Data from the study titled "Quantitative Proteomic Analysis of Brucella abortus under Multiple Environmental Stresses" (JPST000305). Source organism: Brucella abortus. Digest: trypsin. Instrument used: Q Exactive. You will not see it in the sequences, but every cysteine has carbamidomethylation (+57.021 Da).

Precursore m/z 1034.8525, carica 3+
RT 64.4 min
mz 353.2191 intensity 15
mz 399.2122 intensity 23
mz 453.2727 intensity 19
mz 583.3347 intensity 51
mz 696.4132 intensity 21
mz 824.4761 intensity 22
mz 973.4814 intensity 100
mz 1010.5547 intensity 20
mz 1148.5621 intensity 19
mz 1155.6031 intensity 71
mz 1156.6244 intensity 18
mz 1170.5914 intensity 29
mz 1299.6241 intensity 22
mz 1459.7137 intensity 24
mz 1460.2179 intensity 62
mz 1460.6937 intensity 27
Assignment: AIPNHNVFRPADAVETAECWQLALHSR, probability 90%
Modifications: only the fixed ones | Chemical formula: C136H208N42O40S | Calculated monoisotopic mass: 3101.5254 Da | Precursor error: +3.3 ppm | Matched intensity: 69% | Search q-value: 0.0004 | Protein: Transketolase (tkt, Q57BF3) | Organism: Brucella abortus | Residues the ladder does not order: A1-I2, P3-A17, A23-L24, H25-R27
Annotation:
  973.48 y25+++
  1460.22 y25++ iso1
  583.33 y5
  1170.59 y9
  1459.71 y25++
  399.21 y3
  1299.62 y10
  824.48 y7
  696.41 y6
  1010.55 y8